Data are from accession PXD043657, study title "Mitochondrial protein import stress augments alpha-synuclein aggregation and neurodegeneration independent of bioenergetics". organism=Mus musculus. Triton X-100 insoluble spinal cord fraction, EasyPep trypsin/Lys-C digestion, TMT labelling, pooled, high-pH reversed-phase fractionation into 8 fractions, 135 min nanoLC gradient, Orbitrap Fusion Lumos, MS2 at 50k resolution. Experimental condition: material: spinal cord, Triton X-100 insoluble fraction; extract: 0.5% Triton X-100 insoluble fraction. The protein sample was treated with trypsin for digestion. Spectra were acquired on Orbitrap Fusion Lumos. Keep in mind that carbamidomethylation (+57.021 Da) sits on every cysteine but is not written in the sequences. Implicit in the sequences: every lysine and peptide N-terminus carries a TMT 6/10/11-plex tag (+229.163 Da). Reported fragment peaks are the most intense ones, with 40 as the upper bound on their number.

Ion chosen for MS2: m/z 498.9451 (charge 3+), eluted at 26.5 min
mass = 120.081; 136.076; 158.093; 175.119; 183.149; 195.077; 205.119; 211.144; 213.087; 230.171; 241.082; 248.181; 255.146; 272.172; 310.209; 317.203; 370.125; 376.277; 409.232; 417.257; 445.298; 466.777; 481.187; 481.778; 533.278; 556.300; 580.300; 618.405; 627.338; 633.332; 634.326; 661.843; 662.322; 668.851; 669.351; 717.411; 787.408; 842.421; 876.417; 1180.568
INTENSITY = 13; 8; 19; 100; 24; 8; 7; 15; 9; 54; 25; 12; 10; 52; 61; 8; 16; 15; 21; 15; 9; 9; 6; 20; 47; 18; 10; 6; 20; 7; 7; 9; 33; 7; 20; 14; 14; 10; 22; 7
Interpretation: STDEVDSKR, probability 99%
Modified residues: only the fixed ones; Monoisotopic mass: 1493.8091 Da; Intensity explained: 52%; Protein: Spectrin beta chain, non-erythrocytic 1 (Sptbn1, Q62261); Species: Mus musculus; Measured neutral mass: 1493.813 Da; Order not fixed by the main ion series: T2-D3, V5-D6, S7-K8
Peak annotations:
175.12 y1
310.21 y3++
230.17 tag ion
533.28 b3
662.32 b4
876.42 b6
481.78 y6++
158.09 y1-NH3
417.26 y5++
717.41 y4-NH3
445.30 int(SK)
317.20 b1
634.33 a4